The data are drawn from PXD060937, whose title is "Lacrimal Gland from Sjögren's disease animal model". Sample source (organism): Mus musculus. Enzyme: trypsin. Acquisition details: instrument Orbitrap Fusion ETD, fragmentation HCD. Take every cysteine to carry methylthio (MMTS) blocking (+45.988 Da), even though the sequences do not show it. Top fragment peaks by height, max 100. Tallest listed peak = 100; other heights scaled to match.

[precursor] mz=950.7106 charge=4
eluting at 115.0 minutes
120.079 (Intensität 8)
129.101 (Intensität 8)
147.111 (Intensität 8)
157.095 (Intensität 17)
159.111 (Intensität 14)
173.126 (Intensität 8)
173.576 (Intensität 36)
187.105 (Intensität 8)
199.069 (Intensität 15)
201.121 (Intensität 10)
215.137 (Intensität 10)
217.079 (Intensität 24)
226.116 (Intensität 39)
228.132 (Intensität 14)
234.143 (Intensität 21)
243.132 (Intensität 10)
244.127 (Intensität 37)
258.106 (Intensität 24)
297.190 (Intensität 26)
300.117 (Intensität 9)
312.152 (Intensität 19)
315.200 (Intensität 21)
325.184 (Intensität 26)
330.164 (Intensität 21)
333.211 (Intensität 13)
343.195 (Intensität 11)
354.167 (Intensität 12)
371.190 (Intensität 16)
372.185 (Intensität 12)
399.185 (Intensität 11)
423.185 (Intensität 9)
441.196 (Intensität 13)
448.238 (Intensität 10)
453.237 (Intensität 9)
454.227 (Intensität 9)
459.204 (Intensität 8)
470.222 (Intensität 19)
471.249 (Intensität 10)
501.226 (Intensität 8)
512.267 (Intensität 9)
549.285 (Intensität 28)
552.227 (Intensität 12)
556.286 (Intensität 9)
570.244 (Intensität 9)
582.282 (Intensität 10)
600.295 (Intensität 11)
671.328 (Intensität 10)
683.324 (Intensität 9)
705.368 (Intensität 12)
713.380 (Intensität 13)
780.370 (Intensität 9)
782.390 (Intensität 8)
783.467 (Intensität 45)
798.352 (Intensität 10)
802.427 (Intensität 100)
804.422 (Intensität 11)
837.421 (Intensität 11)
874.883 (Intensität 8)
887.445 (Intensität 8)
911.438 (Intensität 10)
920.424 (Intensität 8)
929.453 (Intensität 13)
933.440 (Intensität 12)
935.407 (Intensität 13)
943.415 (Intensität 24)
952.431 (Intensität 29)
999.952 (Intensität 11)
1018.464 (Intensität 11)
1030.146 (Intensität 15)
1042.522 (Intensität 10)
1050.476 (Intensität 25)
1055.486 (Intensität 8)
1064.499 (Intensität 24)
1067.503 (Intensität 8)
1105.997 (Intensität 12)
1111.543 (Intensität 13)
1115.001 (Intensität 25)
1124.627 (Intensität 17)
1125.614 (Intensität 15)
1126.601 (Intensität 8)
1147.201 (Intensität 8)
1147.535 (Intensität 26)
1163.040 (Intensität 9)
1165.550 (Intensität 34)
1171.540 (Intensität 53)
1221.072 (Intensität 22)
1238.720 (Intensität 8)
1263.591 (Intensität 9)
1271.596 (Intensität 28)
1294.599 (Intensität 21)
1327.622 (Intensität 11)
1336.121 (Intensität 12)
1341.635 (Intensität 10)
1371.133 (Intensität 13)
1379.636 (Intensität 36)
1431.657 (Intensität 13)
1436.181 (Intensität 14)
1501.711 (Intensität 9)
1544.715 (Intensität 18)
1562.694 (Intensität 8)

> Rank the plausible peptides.
#1 VGSVQELSELSETVLETLHDAMHETLCPGVTDVSK [0.99]

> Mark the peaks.
a2+ 129.101; y1+ 147.111; b2+ 157.095; SV-CO internal 159.111; LS-CO internal 173.126; SV internal 187.105; SE-H2O internal 199.069; LS internal 201.121; TL internal 215.137; SE internal 217.079; b3-H2O+ 226.116; VQ internal 228.132; y2+ 234.143; EL internal 243.132; b3+ 244.127; QE internal 258.106; ELS-H2O internal 312.152; y3-H2O+ 315.200; b4-H2O+ 325.184; ELS internal 330.164; y3+ 333.211; b4+ 343.195; QEL internal 371.190; GSVQ internal 372.185; y4+ 448.238; b5-H2O+ 453.237; b5-NH3+ 454.227; ELSE internal 459.204; PGVTD internal 470.222; b5+ 471.249; y5+ 549.285; b6-H2O+ 582.282; b6+ 600.295; y7+ 705.368; b7+ 713.380; b8-H2O+ 782.390; y8+ 802.427; y16++ 874.883; b9-H2O+ 911.438; b9+ 929.453; y17++ 943.415; y18++ 999.952; b10+ 1042.522; y19++ 1050.476; y10+ 1064.499; y29+++ 1067.503; y20-H2O++ 1105.997; b11-H2O+ 1111.543; y20++ 1115.001; y11-H2O+ 1147.535; y21-NH3++ 1163.040; y11+ 1165.550; y21++ 1171.540; y22++ 1221.072; y23++ 1271.596; y12+ 1294.599; y24-NH3++ 1327.622; y24++ 1336.121; b13-H2O+ 1341.635; y25-NH3++ 1371.133; y25++ 1379.636; y13+ 1431.657; y26++ 1436.181; y14+ 1562.694

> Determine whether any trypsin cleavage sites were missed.
There are none.

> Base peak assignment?
The peak at m/z 802.427 belongs to y8+, i.e. the last 8 residues (PGVTDVSK), charge 1+.